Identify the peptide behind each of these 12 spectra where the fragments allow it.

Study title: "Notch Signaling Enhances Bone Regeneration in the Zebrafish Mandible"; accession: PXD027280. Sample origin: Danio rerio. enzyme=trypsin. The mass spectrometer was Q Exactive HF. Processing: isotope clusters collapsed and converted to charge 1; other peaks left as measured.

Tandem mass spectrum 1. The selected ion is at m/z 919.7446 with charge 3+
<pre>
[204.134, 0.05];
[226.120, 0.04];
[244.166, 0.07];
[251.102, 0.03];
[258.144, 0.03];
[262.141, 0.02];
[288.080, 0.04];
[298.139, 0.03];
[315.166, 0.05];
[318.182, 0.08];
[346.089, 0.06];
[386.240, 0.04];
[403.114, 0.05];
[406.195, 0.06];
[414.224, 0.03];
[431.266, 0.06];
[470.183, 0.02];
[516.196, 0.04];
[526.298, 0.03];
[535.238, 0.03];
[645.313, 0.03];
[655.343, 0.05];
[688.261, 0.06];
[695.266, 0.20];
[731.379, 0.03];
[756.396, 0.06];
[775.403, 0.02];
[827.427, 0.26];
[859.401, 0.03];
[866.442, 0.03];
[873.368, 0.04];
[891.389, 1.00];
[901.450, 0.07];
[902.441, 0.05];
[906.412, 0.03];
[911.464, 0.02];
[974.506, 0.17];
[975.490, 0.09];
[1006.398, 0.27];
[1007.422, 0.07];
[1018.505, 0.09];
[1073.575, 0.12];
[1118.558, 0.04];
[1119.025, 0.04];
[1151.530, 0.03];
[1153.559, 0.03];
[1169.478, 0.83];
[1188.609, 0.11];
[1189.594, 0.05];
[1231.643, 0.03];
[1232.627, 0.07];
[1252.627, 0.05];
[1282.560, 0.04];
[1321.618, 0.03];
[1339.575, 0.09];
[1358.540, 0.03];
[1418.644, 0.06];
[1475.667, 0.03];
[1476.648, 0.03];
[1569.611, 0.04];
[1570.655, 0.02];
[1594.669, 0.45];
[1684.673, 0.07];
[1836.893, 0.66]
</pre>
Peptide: SGGKPVETAFVDN(deam)DGIYDPVC(cam)ESDGK
Certainty: probable, 95%
Molecular formula: C117H177N29O46S
Cleavages seen: 14 of 25
Residues the ladder does not order: S1-V6, D12-D14, Y17-D18, P19-V20, S23-D24, G25-K26
Peak identities:
891.389 → y8
1169.478 → y10
827.427 → b9
695.266 → y6
974.506 → b10
1073.575 → b11
1339.575 → y12
318.182 → int AFV
1684.673 → y15
688.261 → int PVC(cam)ESD
406.195 → y4
346.089 → int DN(deam)D
756.396 → b8
1418.644 → b14
204.134 → y2
655.343 → b7
1282.560 → y11
873.368 → y8-H2O
526.298 → b6
535.238 → y5
1475.667 → b15

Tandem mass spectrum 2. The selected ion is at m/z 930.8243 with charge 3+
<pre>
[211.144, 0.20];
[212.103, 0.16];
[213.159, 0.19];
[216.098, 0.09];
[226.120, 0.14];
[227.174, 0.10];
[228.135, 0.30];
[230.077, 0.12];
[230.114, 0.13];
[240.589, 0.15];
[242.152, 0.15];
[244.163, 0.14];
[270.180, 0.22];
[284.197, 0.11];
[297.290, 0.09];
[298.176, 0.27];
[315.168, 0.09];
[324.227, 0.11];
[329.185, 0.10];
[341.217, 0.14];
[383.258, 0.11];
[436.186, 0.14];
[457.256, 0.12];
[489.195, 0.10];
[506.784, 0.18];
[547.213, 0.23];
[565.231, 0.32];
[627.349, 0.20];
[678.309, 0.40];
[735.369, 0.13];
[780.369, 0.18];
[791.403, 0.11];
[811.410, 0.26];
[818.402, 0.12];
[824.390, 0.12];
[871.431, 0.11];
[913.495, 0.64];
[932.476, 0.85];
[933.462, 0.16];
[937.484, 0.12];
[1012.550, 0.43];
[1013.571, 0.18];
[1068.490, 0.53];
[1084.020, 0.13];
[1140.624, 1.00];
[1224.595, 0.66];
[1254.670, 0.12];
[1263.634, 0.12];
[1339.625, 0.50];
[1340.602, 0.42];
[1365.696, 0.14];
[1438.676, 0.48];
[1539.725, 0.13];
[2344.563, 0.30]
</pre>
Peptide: LGK(cam)SEVELVQLVVDGVNYLIEC(cam)EK
Certainty: outside chance, 35%
Alternatives: (cam)-LGKSEVELVQLVVDGVNYLIEC(cam)EK [outside chance, 15%]; LGKSE(cam)VELVQLVVDGVNYLIEC(cam)EK [outside chance, 10%]; LGKSEVE(cam)LVQLVVDGVNYLIEC(cam)EK [outside chance, 10%]; something unlisted [outside chance, 30%]
Too few site-determining ions to place the modification firmly.
Peak identities (first sequence):
1140.624 → b10
1224.595 → y10
913.495 → b8
1068.490 → y8
1339.625 → y11
1438.676 → y12
1012.550 → b9
678.309 → y5
565.231 → y4
228.135 → int VQ
547.213 → y4-H2O
627.349 → b11^2
213.159 → int LV
506.784 → b9^2
436.186 → y3
341.217 → int LVQ
457.256 → b8^2
791.403 → y6
227.174 → int LI

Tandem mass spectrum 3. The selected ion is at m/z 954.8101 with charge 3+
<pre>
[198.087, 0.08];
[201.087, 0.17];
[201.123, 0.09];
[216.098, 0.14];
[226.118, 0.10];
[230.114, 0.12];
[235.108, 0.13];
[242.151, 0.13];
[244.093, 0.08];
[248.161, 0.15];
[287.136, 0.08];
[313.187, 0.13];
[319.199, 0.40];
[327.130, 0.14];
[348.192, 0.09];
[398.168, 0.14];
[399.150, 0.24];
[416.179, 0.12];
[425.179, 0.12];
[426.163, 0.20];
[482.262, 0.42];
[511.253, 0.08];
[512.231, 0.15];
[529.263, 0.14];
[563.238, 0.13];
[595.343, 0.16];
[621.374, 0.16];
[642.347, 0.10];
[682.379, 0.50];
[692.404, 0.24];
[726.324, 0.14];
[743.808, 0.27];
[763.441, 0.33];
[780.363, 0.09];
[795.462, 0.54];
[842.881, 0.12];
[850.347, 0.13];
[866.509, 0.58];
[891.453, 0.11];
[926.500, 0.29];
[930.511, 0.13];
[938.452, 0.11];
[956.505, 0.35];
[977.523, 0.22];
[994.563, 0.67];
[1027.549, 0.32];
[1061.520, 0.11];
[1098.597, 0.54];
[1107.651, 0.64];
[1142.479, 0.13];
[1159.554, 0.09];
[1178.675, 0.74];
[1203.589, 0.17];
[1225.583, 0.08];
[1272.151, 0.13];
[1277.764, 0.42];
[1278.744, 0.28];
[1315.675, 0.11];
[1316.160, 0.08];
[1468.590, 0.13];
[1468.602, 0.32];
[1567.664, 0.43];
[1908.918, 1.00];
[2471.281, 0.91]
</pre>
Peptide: QQN(deam)AYGGFSSTQDTVVALQALSLYATK
Certainty: favoured, 65%
Alternatives: QQ(deam)NAYGGFSSTQDTVVALQALSLYATK [outside chance, 20%]; something unlisted [outside chance, 15%]
Too few site-determining ions to place the modification firmly.
Peak identities (first sequence):
1178.675 → y11
994.563 → y9
1107.651 → y10
866.509 → y8
795.462 → y7
682.379 → y6
1567.664 → b15-H2O
1277.764 → y12
482.262 → y4
319.199 → y3
1468.602 → b14-H2O
977.523 → y9-NH3
426.163 → b4-NH3
595.343 → y5
248.161 → y2
216.098 → int QN(deam)-CO
313.187 → int ALQ
235.108 → int AY
850.347 → b8-NH3
242.151 → int LQ
1142.479 → b11
425.179 → b4-H2O
230.114 → int TQ
201.123 → int TV
348.192 → int LYA
244.093 → int QN(deam)

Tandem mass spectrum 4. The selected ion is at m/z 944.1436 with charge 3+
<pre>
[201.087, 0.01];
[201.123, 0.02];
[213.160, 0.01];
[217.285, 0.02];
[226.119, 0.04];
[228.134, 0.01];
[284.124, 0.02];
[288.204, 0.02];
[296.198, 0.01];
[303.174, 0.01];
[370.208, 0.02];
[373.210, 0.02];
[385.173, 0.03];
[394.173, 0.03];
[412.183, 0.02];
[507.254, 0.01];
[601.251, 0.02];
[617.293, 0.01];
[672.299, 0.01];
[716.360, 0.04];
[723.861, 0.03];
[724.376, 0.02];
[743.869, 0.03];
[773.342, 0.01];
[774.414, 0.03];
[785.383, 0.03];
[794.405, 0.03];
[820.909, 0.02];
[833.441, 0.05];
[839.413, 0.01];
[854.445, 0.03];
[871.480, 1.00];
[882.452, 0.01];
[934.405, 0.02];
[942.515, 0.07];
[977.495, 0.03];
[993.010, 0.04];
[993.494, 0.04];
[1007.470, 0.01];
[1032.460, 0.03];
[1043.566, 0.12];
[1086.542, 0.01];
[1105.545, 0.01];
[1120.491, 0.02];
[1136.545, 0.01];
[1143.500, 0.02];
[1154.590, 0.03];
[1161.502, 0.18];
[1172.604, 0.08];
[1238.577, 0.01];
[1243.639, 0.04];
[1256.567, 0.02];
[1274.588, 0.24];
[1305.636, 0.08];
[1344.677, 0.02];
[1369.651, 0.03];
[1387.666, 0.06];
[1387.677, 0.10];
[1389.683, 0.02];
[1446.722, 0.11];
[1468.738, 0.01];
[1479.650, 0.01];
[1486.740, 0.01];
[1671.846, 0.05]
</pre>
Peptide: ATN(deam)GAGQATSTAELLVTAETAPPNFIQR
Certainty: probable, 85%
Alternatives: ATNGAGQ(deam)ATSTAELLVTAETAPPNFIQR [outside chance, 5%]
Too few site-determining ions to place the modification firmly.
Molecular formula: C121H196N34O44
Cleavages seen: 15 of 27
Residues the ladder does not order: A1-Q7, S10-A12, P23-I26, Q27-R28
Peak identities (first sequence):
871.480 → y7
1274.588 → b14
1161.502 → b13
1043.566 → y9
1172.604 → y10
942.515 → y8
1387.666 → b15
1243.639 → y11
1032.460 → b12
774.414 → y6
1369.651 → b15-H2O
854.445 → y7-NH3
1154.590 → y10-H2O
1344.677 → y12
1143.500 → b13-H2O
201.123 → int VT
1256.567 → b14-H2O
601.251 → b7
1486.740 → b16
672.299 → b8
201.087 → int AE
773.342 → b9
213.160 → int LV
1468.738 → b16-H2O
303.174 → y2

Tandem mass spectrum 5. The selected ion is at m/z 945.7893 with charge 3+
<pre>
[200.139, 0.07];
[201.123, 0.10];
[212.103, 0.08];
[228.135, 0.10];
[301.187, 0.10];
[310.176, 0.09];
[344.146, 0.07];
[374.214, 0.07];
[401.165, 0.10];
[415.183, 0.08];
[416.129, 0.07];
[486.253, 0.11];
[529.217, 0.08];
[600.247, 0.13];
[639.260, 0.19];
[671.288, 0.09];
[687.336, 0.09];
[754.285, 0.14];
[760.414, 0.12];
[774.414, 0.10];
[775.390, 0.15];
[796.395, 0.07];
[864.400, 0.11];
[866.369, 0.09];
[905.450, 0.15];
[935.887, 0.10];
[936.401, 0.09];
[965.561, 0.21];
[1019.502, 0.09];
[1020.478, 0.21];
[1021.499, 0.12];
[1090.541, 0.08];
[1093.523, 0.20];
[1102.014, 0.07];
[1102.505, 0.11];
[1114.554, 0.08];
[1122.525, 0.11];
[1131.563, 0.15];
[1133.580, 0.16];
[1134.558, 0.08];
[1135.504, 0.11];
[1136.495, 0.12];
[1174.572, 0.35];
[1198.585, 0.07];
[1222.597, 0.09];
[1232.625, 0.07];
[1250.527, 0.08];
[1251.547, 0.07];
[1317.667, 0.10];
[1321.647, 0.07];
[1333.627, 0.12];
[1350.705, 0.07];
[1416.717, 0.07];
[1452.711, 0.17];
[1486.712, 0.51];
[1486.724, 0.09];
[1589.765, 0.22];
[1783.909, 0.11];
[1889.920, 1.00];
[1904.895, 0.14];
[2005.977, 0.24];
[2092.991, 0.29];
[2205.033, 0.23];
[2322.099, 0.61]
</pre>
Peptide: AVDDLTQSTN(deam)SIHGYVLDMTAEVAQR
Certainty: probable, 85%
Alternatives: AVDDLTQSTNSIHGYVLDMTAEVAQR at M+1 [outside chance, 5%]
The extra dalton could be deamidation or an isotope peak.
Molecular formula: C119H191N33O45S
Cleavages seen: 12 of 25
Residues the ladder does not order: A1-D4, T6-Q7, N10-I12, G14-Y15, V16-L17, T20-V23, A24-R26
Peak identities (first sequence):
2322.099 → y21
2092.991 → y19
2005.977 → y18
1589.765 → y14
1020.478 → y9
1452.711 → y13
905.450 → y8
1904.895 → y17
1102.505 → y20-NH3^2
401.165 → b4
774.414 → y7
1232.625 → y11
344.146 → int DDL
1102.014 → y20-H2O^2
374.214 → y3

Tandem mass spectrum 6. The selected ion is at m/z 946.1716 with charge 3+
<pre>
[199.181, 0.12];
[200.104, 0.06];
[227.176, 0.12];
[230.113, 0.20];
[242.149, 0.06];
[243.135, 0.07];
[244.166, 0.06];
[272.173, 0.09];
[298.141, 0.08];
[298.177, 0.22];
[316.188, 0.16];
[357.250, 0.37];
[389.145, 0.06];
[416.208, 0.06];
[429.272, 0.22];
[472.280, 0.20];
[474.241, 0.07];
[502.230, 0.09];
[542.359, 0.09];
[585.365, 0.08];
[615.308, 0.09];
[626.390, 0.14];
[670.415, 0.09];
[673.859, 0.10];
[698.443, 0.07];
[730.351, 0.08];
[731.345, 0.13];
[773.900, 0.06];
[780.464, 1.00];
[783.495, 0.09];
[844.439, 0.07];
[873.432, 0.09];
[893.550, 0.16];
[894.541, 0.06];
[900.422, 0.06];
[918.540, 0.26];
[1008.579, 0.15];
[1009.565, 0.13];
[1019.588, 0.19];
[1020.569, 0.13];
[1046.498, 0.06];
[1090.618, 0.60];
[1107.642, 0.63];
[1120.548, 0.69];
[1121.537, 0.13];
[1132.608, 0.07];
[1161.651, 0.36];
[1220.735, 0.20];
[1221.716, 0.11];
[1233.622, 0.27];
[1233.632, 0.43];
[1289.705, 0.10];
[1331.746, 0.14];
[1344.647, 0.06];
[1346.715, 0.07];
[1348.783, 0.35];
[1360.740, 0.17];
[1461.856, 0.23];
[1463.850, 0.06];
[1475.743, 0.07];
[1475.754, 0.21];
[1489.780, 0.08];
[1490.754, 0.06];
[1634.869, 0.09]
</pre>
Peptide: TMIRP(ox)GTAFELLEAQAATGYIIDPIK at M+1
Certainty: favoured, 75%
Alternatives: TM(ox)IRPGTAFELLEAQAATGYIIDPIK at M+1 [outside chance, 25%]
Too few site-determining ions to place the modification firmly.
Peak identities (first sequence):
1120.548 → b10
1090.618 → y10
1233.632 → b11
357.250 → y3
1161.651 → y11
918.540 → y8
1475.754 → b13
230.113 → int GTA
472.280 → y4
1019.588 → y9
1360.740 → y13
673.859 → b12^2
1289.705 → y12
873.432 → b16^2
585.365 → y5
1489.780 → y14
844.439 → b8
243.135 → b4-NH3^2
698.443 → y6
1346.715 → b12
773.900 → b14^2

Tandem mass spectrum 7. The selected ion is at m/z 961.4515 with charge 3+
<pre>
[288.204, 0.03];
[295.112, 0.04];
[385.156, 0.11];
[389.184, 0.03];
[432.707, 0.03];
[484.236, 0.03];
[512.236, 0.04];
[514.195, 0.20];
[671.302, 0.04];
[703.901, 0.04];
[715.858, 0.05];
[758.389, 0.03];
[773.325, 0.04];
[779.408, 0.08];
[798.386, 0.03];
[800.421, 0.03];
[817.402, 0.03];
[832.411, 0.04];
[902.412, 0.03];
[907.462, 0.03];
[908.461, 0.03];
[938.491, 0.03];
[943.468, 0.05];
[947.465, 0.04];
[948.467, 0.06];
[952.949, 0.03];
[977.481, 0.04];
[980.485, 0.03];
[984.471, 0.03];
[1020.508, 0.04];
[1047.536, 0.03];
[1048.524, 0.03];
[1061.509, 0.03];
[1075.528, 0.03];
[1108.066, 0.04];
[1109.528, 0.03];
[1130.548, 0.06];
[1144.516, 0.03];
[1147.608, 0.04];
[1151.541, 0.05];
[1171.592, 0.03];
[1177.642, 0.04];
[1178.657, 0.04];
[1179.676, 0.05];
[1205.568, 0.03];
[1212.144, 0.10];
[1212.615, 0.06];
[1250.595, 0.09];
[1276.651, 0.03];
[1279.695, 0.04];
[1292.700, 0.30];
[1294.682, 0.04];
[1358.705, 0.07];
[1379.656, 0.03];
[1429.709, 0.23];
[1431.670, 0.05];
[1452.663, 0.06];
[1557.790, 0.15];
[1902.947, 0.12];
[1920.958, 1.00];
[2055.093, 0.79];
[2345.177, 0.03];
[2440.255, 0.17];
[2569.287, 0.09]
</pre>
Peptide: YMEEN(deam)C(cam)PSLSLPGSLQELQELC(cam)RK
Certainty: outside chance, 35%
Alternatives: YMEENC(cam)PSLSLPGSLQELQELC(cam)RK at M+1 [outside chance, 25%]; something unlisted [uncertain, 40%]
The extra dalton could be deamidation or an isotope peak.
Peak identities (first sequence):
2055.093 → y18
779.408 → y13^2
295.112 → b2
1108.066 → y19^2

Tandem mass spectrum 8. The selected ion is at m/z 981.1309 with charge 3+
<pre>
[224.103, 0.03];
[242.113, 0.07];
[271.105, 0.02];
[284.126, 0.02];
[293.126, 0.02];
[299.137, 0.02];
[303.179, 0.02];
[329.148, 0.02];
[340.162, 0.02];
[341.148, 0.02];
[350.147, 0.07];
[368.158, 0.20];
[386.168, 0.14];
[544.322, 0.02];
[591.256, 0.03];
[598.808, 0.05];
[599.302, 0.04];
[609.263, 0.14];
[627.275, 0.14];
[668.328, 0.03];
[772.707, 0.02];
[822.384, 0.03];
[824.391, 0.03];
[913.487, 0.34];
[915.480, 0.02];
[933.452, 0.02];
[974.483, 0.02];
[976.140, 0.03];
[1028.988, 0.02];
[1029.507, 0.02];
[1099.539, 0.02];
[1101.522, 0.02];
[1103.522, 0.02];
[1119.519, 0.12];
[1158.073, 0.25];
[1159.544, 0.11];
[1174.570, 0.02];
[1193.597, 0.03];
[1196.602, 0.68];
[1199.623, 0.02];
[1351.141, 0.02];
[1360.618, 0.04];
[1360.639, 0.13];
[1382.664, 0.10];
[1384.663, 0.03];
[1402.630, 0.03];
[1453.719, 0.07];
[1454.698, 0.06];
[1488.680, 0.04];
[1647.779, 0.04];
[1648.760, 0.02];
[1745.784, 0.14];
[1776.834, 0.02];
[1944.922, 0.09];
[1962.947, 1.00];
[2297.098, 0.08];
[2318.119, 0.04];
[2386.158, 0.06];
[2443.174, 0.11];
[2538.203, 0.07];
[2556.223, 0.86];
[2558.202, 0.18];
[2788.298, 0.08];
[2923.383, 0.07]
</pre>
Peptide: GPSGSP(ox)GAP(ox)GAQGLQGHAGEPGEP(ox)GQAGAIGAR
Certainty: uncertain, 40%
Alternatives: something unlisted [uncertain, 60%]
Peak identities:
2556.223 → y28
1196.602 → y13
913.487 → y10
1158.073 → y25^2
368.158 → b5-H2O
627.275 → b8
386.168 → b5
609.263 → b8-H2O
1745.784 → b20
2443.174 → y27
1382.664 → y15
2297.098 → y25-H2O
2538.203 → y28-H2O
242.113 → b3
1453.719 → y16
2386.158 → y26
598.808 → y13^2
1488.680 → b17
1647.779 → y18
824.391 → y18^2
224.103 → b3-H2O
1193.597 → y26^2
303.179 → y3
329.148 → int PSGS
299.137 → b4
1099.539 → y12
284.126 → int GEP
1101.522 → y24^2
544.322 → y6
1028.988 → y22-NH3^2
341.148 → int GEPG

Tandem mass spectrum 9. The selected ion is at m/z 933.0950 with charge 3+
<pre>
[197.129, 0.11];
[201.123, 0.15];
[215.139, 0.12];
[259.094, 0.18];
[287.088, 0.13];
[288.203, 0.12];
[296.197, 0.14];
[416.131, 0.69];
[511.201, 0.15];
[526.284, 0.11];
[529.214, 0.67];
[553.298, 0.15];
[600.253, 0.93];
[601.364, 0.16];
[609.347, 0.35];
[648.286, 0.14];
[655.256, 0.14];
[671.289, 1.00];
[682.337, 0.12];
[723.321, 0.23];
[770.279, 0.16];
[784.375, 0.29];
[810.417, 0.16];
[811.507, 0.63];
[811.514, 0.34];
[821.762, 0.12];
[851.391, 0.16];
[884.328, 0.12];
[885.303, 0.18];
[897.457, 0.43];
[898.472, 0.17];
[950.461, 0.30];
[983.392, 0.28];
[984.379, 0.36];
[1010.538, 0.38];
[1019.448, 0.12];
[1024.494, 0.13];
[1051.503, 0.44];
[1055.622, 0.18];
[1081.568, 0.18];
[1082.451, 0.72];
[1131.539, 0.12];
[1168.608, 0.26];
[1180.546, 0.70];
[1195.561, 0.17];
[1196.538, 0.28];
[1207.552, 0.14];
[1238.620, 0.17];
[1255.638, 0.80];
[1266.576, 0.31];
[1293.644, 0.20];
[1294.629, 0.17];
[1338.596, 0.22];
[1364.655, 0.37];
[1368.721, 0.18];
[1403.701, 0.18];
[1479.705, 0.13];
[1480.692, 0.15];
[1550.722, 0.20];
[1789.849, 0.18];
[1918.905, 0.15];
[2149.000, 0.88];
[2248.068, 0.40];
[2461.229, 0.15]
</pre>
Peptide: LSGC(cam)MVTEEGC(cam)GFLSSALSSNPSHLR at M+1
Certainty: secure, 99%
Molecular formula: C115H186N34O41S3
Cleavages seen: 13 of 25
Residues the ladder does not order: L1-S2, G3-M5, T7-E8, E9-F13, S20-N21, P22-H24, L25-R26
Peak identities:
2149.000 → y20
1255.638 → y12
897.457 → y8
2248.068 → y21
1010.538 → y9
609.347 → y5
1168.608 → y11
1368.721 → y13
1081.568 → y10
1238.620 → y12-NH3
810.417 → y7
1918.905 → y18
201.123 → b2
648.286 → b6
288.203 → y2

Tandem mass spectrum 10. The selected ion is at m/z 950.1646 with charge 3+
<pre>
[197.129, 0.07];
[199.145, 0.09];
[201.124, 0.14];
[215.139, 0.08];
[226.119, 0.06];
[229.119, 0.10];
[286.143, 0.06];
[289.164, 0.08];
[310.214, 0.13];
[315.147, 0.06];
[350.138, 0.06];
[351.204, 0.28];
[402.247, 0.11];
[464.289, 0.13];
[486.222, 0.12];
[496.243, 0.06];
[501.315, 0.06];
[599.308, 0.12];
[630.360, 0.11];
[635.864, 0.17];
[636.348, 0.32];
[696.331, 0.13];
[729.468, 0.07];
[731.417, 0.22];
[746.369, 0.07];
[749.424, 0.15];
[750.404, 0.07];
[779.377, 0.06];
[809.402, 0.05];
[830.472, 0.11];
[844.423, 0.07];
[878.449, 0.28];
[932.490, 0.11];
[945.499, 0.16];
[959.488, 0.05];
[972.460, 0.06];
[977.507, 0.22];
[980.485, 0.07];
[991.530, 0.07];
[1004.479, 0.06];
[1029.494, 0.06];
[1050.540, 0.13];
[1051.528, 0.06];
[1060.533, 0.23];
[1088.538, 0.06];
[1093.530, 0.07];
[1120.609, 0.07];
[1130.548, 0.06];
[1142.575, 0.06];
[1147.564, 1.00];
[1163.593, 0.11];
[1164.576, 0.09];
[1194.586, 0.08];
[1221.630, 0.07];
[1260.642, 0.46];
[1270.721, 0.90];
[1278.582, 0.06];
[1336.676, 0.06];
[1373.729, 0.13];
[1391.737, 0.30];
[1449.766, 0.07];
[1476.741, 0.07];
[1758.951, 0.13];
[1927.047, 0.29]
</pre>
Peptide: ITLGKKSVDDHDNYIPC(cam)TLEPVFGK at M+2
Certainty: favoured, 80%
Alternatives: something unlisted [outside chance, 20%]
Peak identities:
1147.564 → y10
1260.642 → y11
351.204 → y3
1050.540 → y9
310.214 → b3-H2O
215.139 → b2
197.129 → b2-H2O
1029.494 → b18^2
1130.548 → y10-NH3

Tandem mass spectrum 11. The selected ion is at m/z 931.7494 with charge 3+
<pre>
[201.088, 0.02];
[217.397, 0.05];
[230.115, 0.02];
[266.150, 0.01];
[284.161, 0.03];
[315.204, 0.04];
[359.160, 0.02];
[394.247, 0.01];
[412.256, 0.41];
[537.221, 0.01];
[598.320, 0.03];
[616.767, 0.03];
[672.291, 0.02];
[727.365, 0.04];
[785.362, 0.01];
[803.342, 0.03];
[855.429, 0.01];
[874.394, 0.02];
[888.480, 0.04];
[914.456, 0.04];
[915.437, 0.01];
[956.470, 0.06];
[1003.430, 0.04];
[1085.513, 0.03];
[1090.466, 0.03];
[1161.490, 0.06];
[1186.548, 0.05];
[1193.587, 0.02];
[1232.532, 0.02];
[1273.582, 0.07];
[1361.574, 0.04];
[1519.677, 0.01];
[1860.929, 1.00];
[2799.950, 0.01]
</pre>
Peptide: KAEESEEAESAAESASTETQEGEPPAK at M+1
Certainty: secure, 99%
Molecular formula: C112H178N30O53
Cleavages seen: 15 of 26
Residues the ladder does not order: K1-E7, A8-E9, S14-A15, G22-E23, P25-K27
Peak identities:
412.256 → y4
1273.582 → y12
956.470 → y9
1161.490 → b11
1186.548 → y11
1003.430 → b9
727.365 → y7
315.204 → y3
1361.574 → b13
1085.513 → y10
1090.466 → b10
803.342 → b7
598.320 → y6
616.767 → b12^2
201.088 → int AE
1232.532 → b12
230.115 → int TQ
672.291 → b13-H2O^2
359.160 → int ETQ
537.221 → b10-NH3^2
266.150 → int PPA
394.247 → y4-H2O
855.429 → y8

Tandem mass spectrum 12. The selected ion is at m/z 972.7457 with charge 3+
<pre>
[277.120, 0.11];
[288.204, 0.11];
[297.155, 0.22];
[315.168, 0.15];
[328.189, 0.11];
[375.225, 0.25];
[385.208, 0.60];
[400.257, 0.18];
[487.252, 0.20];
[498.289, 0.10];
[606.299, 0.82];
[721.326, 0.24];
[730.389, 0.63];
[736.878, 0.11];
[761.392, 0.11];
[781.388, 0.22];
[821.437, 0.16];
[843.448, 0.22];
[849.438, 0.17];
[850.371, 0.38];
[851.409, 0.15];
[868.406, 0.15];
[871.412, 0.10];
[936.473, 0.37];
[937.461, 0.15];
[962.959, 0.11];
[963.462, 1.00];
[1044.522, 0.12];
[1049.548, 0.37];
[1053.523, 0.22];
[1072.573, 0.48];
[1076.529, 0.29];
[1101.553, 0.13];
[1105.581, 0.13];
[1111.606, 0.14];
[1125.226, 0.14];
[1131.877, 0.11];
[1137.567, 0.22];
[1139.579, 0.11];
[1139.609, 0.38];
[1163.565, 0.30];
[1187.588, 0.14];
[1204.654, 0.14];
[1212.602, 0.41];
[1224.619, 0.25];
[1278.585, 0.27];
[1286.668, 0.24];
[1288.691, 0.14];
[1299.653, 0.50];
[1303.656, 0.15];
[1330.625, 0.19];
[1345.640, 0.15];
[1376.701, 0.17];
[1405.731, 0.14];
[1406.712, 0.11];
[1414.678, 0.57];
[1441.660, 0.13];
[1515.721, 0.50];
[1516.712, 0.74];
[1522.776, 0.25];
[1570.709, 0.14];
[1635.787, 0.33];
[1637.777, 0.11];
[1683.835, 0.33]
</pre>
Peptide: EFYQC(cam)DFDIAGQYDAM(ox)IPDAEC(cam)LK at M+1
Certainty: uncertain, 55%
Alternatives: something unlisted [uncertain, 45%]
Peak identities:
963.462 → y17^2
1163.565 → y10
1278.585 → y11
721.326 → y12^2
1441.660 → y12
277.120 → b2